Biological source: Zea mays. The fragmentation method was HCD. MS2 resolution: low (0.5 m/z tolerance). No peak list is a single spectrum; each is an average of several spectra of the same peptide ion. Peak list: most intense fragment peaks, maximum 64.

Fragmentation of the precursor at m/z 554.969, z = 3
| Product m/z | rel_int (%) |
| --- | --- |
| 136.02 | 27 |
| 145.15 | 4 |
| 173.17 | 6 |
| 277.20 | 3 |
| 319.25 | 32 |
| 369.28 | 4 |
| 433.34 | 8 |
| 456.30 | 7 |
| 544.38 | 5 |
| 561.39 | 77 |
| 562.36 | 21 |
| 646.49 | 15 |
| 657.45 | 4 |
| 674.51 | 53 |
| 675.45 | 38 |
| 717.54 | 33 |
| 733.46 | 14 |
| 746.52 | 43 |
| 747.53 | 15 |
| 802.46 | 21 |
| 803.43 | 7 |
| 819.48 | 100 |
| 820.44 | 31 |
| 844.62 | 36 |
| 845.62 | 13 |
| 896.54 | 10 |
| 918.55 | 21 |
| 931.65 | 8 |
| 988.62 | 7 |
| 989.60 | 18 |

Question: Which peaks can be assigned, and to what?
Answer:
m/z 319.25: y3
m/z 561.39: y5 or b4
m/z 646.49: a5
m/z 674.51: b5
m/z 675.45: y6
m/z 717.54: a6
m/z 802.46: y8-NH3
m/z 803.43: y8-NH3+i
m/z 819.48: y8
m/z 820.44: y8+i
m/z 844.62: b7
m/z 845.62: b7+i
m/z 918.55: y9
m/z 931.65: b8
m/z 988.62: b9
m/z 989.60: y10

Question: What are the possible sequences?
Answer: RLQYLAVSGNELSGR
Certainty: 99%